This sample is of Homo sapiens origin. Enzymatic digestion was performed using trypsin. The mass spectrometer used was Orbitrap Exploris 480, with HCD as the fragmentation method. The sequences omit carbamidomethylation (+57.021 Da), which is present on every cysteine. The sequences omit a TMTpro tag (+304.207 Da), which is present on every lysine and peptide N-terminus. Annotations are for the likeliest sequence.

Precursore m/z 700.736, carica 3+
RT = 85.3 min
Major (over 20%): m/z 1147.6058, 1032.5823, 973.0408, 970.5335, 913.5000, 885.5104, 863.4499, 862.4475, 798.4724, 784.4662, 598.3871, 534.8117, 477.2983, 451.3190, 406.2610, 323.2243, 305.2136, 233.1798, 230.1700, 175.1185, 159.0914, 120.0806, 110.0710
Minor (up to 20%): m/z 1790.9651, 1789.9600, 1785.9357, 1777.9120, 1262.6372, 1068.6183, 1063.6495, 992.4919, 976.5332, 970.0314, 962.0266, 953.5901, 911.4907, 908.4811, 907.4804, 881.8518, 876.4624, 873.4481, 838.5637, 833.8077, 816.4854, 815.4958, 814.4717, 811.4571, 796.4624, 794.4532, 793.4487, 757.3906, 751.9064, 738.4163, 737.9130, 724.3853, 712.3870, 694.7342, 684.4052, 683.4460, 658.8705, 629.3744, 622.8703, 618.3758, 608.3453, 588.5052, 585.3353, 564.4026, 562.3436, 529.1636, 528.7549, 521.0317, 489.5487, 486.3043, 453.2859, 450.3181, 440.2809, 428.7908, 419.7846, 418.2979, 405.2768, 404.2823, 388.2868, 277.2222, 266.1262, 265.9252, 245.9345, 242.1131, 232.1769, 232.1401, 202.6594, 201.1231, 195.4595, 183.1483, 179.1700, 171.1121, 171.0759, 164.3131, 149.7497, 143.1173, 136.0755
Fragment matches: 451.32 = y1 +K | 598.39 = y2 +F | 784.47 = y3 +W | 885.51 = y4 +T | 1032.58 = y5 +F | 1147.61 = y6 +D | 1262.64 = y7 +N(deam) | 406.26 = b1 +T | 838.56 = b2 +K | 419.78 = b2²⁺ | 953.59 = b3 +N(deam) | 477.30 = b3²⁺ | 1068.62 = b4 +D | 534.81 = b4²⁺ | 608.35 = b5²⁺ +F | 658.87 = b6²⁺ +T | 751.91 = b7²⁺ +W | 694.73 = precursor-H2O³⁺ | 120.08 = F immonium | 159.09 = W immonium | 305.21 = cleaved tag
Likeliest peptide: TKN(deam)DFTWFK [almost certain]
Modified residues: deamidation on N3
Formula: C81[13C]21H153N15[15N]6O25
Calculated monoisotopic mass: 2099.1873 Da
Explained intensity: 39%
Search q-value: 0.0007
Observed mass: 2099.186 Da
Stretches of unproven order: none